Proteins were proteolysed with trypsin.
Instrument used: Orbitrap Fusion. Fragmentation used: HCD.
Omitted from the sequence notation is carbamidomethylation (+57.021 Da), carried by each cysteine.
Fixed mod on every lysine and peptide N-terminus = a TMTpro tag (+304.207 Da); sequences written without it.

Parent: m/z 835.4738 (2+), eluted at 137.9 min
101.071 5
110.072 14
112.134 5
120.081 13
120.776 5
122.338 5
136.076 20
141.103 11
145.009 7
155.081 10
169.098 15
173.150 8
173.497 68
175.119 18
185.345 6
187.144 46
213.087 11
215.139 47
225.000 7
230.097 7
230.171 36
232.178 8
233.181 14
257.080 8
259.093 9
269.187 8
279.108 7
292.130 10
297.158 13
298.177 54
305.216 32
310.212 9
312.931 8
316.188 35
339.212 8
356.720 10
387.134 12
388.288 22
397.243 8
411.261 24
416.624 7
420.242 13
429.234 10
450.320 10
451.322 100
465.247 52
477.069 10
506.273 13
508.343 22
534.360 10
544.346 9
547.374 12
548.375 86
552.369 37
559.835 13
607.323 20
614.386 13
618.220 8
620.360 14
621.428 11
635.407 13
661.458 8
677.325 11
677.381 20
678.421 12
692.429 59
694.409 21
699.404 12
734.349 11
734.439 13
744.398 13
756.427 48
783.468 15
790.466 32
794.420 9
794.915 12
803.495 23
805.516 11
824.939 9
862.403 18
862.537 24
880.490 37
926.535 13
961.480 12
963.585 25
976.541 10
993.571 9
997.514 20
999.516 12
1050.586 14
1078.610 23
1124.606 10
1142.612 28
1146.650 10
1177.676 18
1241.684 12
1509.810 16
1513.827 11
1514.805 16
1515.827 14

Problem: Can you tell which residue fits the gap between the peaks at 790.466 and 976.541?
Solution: The spacing comes out at 186.075. That corresponds to tryptophan (W), residue mass 186.079.

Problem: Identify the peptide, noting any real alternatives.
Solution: DTVGIWGEGK [99%]

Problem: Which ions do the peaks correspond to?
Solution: {"tag ion": 305.216, "b1": 420.242, "y1": 451.322, "y2": 508.343, "b3": 620.360, "b4": 677.381, "y4": 694.409, "b5": 790.466, "y5": 880.490, "b6": 976.541, "y6": 993.571, "y7": 1050.586}

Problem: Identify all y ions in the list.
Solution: y1, y2, y4, y5, y6 and y7.

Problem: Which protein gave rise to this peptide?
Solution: Amyloid beta precursor protein binding family B member 2 (Apbb2, Q9DBR4), residues 459 to 468.

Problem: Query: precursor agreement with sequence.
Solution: theoretical_mz=835.4739; error=-0.1 ppm.

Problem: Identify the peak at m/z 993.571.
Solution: The peak at m/z 993.571 is the ion y6, which here means the last 6 residues (IWGEGK), charge 1+.